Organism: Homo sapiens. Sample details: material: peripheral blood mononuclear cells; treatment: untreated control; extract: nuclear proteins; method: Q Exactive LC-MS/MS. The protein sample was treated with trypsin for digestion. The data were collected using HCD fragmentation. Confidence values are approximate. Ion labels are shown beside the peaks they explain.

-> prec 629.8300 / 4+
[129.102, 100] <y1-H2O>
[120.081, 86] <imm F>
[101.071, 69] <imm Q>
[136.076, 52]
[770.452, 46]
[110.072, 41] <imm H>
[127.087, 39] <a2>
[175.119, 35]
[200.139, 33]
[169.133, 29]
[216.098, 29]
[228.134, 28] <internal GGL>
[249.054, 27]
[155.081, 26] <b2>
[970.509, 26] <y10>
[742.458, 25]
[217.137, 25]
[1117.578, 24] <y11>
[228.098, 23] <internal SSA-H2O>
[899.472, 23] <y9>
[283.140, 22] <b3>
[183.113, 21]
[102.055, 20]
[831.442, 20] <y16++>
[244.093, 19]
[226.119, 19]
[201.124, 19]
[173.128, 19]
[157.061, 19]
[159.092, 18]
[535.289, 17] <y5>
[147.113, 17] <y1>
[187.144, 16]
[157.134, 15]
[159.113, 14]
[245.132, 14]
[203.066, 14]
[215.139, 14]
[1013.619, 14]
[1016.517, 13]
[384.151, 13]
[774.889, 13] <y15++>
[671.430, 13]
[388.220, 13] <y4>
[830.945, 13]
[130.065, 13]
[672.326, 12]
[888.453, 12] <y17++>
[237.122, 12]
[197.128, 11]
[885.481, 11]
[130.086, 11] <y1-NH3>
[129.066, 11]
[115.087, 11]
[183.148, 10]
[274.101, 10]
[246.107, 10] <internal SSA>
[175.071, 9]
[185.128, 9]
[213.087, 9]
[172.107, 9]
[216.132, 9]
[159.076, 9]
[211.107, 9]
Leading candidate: GPQVSSALNLDTSKFAGGLHFSGPK picked at isotope +1 (90%)
Bond coverage: 11 of 24 | Taxon: Homo sapiens | Order not shown by the fragments: G1-P2, V4-L8, D11-K14, G17-H20, S22-P24